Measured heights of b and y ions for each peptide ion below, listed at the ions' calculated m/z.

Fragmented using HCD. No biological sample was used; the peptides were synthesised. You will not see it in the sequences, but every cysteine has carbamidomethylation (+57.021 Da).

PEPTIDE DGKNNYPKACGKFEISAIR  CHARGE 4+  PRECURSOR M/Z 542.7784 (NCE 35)
173.056 -- 4 "b2+", 175.119 -- 57 "y1+", 223.640 -- 4 "y4++", 280.182 -- 3 "y5++", 288.203 -- 10 "y2+"
301.151 -- 5 "b3+", 359.240 -- 20 "y3+", 415.194 -- 8 "b4+", 418.237 -- 4 "y7++", 445.215 -- 1 "b12+++"
446.272 -- 100 "y4+", 459.227 -- 1 "b8++", 460.587 -- 1 "y12+++", 482.285 -- 3 "y8++", 492.938 -- 14 "y13+++"
494.238 -- 8 "b13+++", 494.746 -- 3 "b9++", 510.795 -- 3 "y9++", 529.237 -- 19 "b5+", 537.252 -- 10 "b14+++"
547.292 -- 4 "y14+++", 559.356 -- 58 "y5+", 574.947 -- 3 "b15+++", 585.307 -- 4 "y15+++", 590.811 -- 9 "y10++"
603.272 -- 4 "b11++", 623.321 -- 10 "y16+++", 626.329 -- 18 "y11++", 666.019 -- 4 "y17+++", 667.320 -- 8 "b12++"
685.026 -- 3 "y18+++", 688.399 -- 29 "y6+", 690.377 -- 11 "y12++", 692.300 -- 8 "b6+", 738.903 -- 20 "y13++"
805.375 -- 3 "b14++", 820.435 -- 3 "y14++", 835.467 -- 16 "y7+", 877.456 -- 1 "y15++", 1020.584 -- 3 "y9+"

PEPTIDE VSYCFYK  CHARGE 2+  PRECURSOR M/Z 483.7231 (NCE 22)
147.113 -- 5 "y1+", 187.108 -- 39 "b2+", 310.176 -- 4 "y2+", 390.673 -- 15 "y5++", 434.189 -- 5 "y6++"
457.245 -- 5 "y3+", 617.275 -- 16 "y4+", 780.339 -- 89 "y5+", 867.371 -- 100 "y6+"

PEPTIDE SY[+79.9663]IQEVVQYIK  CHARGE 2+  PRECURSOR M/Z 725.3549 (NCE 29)
147.113 -- 9 "y1+", 260.197 -- 7 "y2+", 331.069 -- 100 "b2+", 423.260 -- 14 "y3+", 444.153 -- 33 "b3+"
551.319 -- 20 "y4+", 560.324 -- 3 "y9++", 572.212 -- 13 "b4+", 650.387 -- 31 "y5+", 701.254 -- 12 "b5+"
749.456 -- 27 "y6+", 800.323 -- 7 "b6+", 878.498 -- 45 "y7+", 899.391 -- 3 "b7+", 1006.557 -- 45 "y8+"
1027.450 -- 2 "b8+", 1119.641 -- 36 "y9+", 1190.513 -- 2 "b9+"

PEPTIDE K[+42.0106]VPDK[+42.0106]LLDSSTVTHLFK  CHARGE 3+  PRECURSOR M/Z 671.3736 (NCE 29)
147.113 -- 5 "y1+", 270.181 -- 39 "b2+", 294.181 -- 9 "y2+", 326.687 -- 3 "b5++", 407.265 -- 5 "y3+"
466.764 -- 2 "y8++", 497.284 -- 6 "b8++", 510.280 -- 2 "y9++", 544.324 -- 7 "y4+", 567.793 -- 3 "y10++"
624.335 -- 3 "y11++", 645.372 -- 14 "y5+", 652.366 -- 15 "b5+", 744.440 -- 7 "y6+", 765.451 -- 15 "b6+"
765.930 -- 7 "y13++", 823.443 -- 3 "y14++", 845.488 -- 9 "y7+", 871.970 -- 100 "y15++", 921.504 -- 2 "y16++"
932.520 -- 9 "y8+", 933.504 -- 5 "b16++", 1019.552 -- 17 "y9+", 1134.579 -- 25 "y10+", 1247.663 -- 15 "y11+"
1360.747 -- 6 "y12+"

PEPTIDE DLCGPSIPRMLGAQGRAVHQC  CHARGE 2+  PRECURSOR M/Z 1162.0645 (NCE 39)
179.048 -- 19 "y1+", 229.118 -- 34 "b2+", 307.107 -- 26 "y2+", 389.149 -- 28 "b3+", 444.166 -- 89 "y3+"
446.170 -- 19 "b4+", 543.234 -- 17 "y4+", 614.271 -- 17 "y5+", 630.255 -- 11 "b6+", 790.898 -- 57 "y14++"
827.394 -- 13 "y7+", 847.440 -- 17 "y15++", 855.432 -- 40 "b16++", 890.951 -- 13 "b17++", 939.483 -- 17 "y17++"
940.485 -- 13 "b18++", 967.994 -- 19 "y18++", 1009.015 -- 23 "b19++", 1073.044 -- 19 "b20++", 1083.511 -- 30 "y10+"
1104.551 -- 100 "y20++", 1196.595 -- 23 "y11+", 1327.636 -- 32 "y12+"

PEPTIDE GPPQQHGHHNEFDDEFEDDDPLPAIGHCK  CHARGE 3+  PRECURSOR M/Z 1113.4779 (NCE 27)
155.081 -- 8 "b2+", 307.143 -- 11 "y2+", 501.224 -- 37 "y4+", 508.251 -- 8 "b5+", 545.750 -- 11 "b10++"
610.271 -- 11 "b11++", 614.308 -- 8 "y5+", 645.310 -- 11 "b6+", 683.805 -- 11 "b12++", 741.319 -- 34 "b13++"
782.398 -- 71 "y7+", 798.832 -- 32 "b14++", 839.391 -- 13 "b8+", 863.354 -- 29 "b15++", 929.402 -- 8 "y16++"
976.450 -- 11 "b9+", 992.535 -- 82 "y9+", 1001.409 -- 32 "b17++", 1058.923 -- 32 "b18++", 1116.436 -- 29 "b19++"
1173.950 -- 100 "b20++", 1222.589 -- 18 "y11+", 1250.521 -- 8 "y21++", 1279.018 -- 63 "b22++", 1337.615 -- 16 "y12+"
1363.063 -- 11 "b24++", 1416.091 -- 13 "y24++", 1419.605 -- 16 "b25++", 1481.630 -- 8 "b13+", 1592.676 -- 8 "y27++"
1613.726 -- 11 "y14+", 1742.769 -- 5 "y15+"

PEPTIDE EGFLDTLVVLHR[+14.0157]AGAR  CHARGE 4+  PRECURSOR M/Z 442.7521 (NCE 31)
175.119 -- 5 "y1+", 298.519 -- 3 "y8+++", 334.140 -- 1 "b3+", 341.199 -- 14 "y6++", 369.237 -- 1 "y10+++"
374.215 -- 3 "y4+", 397.741 -- 29 "y7++", 441.261 -- 1 "y12+++", 447.275 -- 81 "y8++", 496.809 -- 100 "y9++"
553.351 -- 32 "y10++", 603.875 -- 21 "y11++", 661.389 -- 22 "y12++", 663.298 -- 2 "b6+", 717.931 -- 4 "y13++"

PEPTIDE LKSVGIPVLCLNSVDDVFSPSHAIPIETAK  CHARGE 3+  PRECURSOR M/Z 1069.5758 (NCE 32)
147.113 -- 9 "y1+", 218.150 -- 5 "y2+", 242.186 -- 19 "b2+", 319.198 -- 13 "y3+", 329.218 -- 24 "b3+"
428.287 -- 2 "b4+", 448.240 -- 10 "y4+", 485.308 -- 24 "b5+", 490.282 -- 6 "y9++", 561.324 -- 3 "y5+"
582.325 -- 11 "y11++", 598.392 -- 41 "b6+", 625.841 -- 6 "y12++", 658.377 -- 100 "y6+", 691.397 -- 2 "b13++"
699.375 -- 4 "y13++", 748.909 -- 4 "y14++", 771.461 -- 15 "y7+", 794.513 -- 5 "b8+", 842.498 -- 9 "y8+"
855.958 -- 4 "b16++", 907.598 -- 3 "b9+", 956.986 -- 3 "y18++", 979.557 -- 5 "y9+", 1014.008 -- 3 "y19++"
1066.589 -- 3 "y10+", 1067.628 -- 4 "b10+", 1070.550 -- 14 "y20++", 1071.069 -- 3 "b20++", 1150.565 -- 8 "y21++"
1163.642 -- 27 "y11+", 1207.107 -- 8 "y22++", 1218.633 -- 3 "b23++", 1250.674 -- 15 "y12+", 1275.175 -- 3 "b24++"
1305.168 -- 41 "y24++", 1390.220 -- 4 "y26++", 1397.742 -- 15 "y13+", 1483.271 -- 3 "y28++", 1496.811 -- 7 "y14+"
1611.838 -- 4 "y15+", 1710.909 -- 2 "b16+", 1726.865 -- 8 "y16+", 1825.933 -- 3 "y17+", 1912.965 -- 3 "y18+"

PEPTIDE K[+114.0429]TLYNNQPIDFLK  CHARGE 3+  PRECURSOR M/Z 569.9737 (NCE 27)
147.113 -- 4 "y1+", 260.197 -- 2 "y2+", 344.193 -- 4 "b2+", 366.718 -- 16 "y6++", 367.695 -- 3 "b5++"
407.265 -- 4 "y3+", 424.717 -- 21 "b6++", 457.277 -- 12 "b3+", 488.746 -- 6 "b7++", 522.292 -- 10 "y4+"
620.340 -- 12 "b4+", 635.376 -- 8 "y5+", 732.429 -- 100 "y6+", 734.383 -- 15 "b5+", 848.426 -- 8 "b6+"
860.488 -- 2 "y7+", 974.531 -- 1 "y8+", 976.485 -- 4 "b7+"

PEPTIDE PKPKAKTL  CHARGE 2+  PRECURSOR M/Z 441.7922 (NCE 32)
132.102 -- 3 "y1+", 226.155 -- 55 "b2+", 233.150 -- 8 "y2+", 325.721 -- 2 "b6++", 329.218 -- 13 "y6++"
361.245 -- 8 "y3+", 376.245 -- 2 "b7++", 393.266 -- 9 "y7++", 432.282 -- 12 "y4+", 522.340 -- 2 "b5+"
560.377 -- 8 "y5+", 650.435 -- 3 "b6+", 657.429 -- 100 "y6+", 785.524 -- 6 "y7+"

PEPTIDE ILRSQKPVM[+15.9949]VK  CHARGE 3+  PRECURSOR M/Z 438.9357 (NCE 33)
147.113 -- 17 "y1+", 227.175 -- 5 "b2+", 246.181 -- 12 "y2+", 295.173 -- 38 "y5++", 359.220 -- 2 "y6++"
363.735 -- 4 "b6++", 383.277 -- 11 "b3+", 393.217 -- 26 "y3+", 412.261 -- 11 "b7++", 461.795 -- 4 "b8++"
470.309 -- 9 "b4+", 492.285 -- 20 "y4+", 535.313 -- 3 "b9++", 544.816 -- 12 "y9++", 584.847 -- 2 "b10++"
589.338 -- 100 "y5+", 598.367 -- 47 "b5+", 601.358 -- 43 "y10++", 717.433 -- 2 "y6+", 726.462 -- 44 "b6+"
922.583 -- 1 "b8+", 932.523 -- 2 "y8+"